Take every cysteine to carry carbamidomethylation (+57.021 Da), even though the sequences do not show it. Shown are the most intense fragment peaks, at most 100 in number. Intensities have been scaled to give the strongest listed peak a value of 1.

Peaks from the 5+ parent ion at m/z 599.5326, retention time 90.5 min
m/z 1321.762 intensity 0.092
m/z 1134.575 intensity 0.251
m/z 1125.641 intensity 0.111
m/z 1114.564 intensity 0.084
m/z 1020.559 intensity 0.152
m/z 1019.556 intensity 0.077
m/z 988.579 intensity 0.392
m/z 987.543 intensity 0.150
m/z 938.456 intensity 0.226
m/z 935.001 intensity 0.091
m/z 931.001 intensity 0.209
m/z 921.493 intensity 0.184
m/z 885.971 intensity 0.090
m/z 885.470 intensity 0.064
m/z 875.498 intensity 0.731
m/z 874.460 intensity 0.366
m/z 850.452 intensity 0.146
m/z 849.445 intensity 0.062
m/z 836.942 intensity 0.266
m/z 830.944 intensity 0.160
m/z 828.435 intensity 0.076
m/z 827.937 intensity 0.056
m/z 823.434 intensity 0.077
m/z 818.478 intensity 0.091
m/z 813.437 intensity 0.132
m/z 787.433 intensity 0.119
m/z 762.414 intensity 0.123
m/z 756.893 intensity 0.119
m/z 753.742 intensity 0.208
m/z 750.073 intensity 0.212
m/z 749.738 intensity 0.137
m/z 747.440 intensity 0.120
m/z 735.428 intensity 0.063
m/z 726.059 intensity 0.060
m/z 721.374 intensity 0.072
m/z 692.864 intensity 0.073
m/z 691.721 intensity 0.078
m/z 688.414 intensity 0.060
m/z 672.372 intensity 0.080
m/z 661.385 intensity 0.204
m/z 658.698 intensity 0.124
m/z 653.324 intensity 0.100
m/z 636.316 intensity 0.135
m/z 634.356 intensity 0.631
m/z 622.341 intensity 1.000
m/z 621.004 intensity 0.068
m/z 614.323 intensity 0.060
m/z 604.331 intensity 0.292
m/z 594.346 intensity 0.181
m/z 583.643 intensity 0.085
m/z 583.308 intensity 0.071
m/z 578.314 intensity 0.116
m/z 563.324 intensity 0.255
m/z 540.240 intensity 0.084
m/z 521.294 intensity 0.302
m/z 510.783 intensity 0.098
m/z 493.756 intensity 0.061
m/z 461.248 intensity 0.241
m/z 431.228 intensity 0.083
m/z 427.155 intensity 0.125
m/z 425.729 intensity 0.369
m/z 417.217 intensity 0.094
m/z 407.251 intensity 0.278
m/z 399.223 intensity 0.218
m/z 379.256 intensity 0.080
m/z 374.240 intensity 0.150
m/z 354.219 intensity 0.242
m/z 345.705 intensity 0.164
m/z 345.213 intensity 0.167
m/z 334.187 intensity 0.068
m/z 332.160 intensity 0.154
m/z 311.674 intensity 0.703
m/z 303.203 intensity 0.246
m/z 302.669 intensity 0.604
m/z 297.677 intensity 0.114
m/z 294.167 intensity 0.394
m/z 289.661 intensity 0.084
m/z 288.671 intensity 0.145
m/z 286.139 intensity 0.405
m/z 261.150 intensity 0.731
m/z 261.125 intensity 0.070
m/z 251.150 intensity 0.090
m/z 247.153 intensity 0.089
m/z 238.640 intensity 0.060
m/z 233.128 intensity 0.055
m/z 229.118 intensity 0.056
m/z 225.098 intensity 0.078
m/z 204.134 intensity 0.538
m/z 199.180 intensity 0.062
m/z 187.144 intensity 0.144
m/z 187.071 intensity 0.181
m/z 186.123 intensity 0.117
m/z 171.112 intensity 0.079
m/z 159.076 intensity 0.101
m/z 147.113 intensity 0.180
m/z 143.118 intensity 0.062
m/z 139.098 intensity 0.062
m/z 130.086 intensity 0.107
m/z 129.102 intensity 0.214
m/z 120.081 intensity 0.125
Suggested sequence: RHINTIDAVLISHSDPVHLGALPYAVGK 99%
Molecular formula: C135H217N39O38
Precursor mass error: +0.6 ppm
Backbone bonds with an ion: 24 of 27
Source protein: Cleavage and polyadenylation specificity factor subunit 2 (LOC113492478, A0A7E5VBS3)
Location: 50-77
Observed mass: 2992.627 Da
Ion assignments: 129.102 = y1-H2O, 130.086 = y1-NH3, 143.118 = internal AV-CO, 147.113 = y1, 159.076 = internal DA-CO, 171.112 = internal AV, 186.123 = y2-H2O, 187.071 = internal DA, 204.134 = y2, 225.098 = internal SH, 229.118 = internal ID, 233.128 = internal PY-CO, 251.150 = internal HI, 261.125 = internal PY, 261.150 = b4++, 286.139 = internal DAV, 294.167 = b2, 302.669 = b5-H2O++, 303.203 = y3, 311.674 = b5++, 332.160 = internal PYA, 334.187 = internal PVH, 374.240 = y4, 379.256 = a3, 399.223 = internal IDAV, 407.251 = b3, 417.217 = b7-NH3++, 425.729 = b7++, 427.155 = internal SHSD, 431.228 = internal PYAV, 461.248 = b8++, 510.783 = b9++, 521.294 = b4, 563.324 = y11++, 583.308 = y17+++, 583.643 = y17+++ isotope, 594.346 = a5, 604.331 = b5-H2O, 621.004 = y18+++, 622.341 = b5, 634.356 = y6, 658.698 = y19+++, 661.385 = y13++, 691.721 = y20+++, 726.059 = b20+++, 735.428 = b6, 747.440 = y7, 749.738 = b21+++, 750.073 = b21+++ isotope, 753.742 = y22+++, 762.414 = y15++, 787.433 = b22+++, 818.478 = y8, 827.937 = b15-H2O++, 828.435 = b15-NH3++, 830.944 = y16++, 836.942 = b15++, 850.452 = b7, 874.460 = y17++, 875.498 = y9, 885.470 = b16++, 885.971 = b16++ isotope, 921.493 = b8, 931.001 = y18++, 935.001 = b17++, 987.543 = y19++, 988.579 = y10, 1020.559 = b9, 1125.641 = y11, 1321.762 = y13

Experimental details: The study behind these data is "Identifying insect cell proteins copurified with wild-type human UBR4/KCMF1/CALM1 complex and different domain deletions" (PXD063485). Sampled organism(s): Trichoplusia ni. Conditions of this sample: strain: High Five cells; material: purified recombinant human UBR4/KCMF1/CALM1 complex with copurified insect proteins; extract: HisTrap affinity and size-exclusion purification. Protein cleavage by trypsin. Instrument and fragmentation method: Orbitrap Exploris 480, HCD.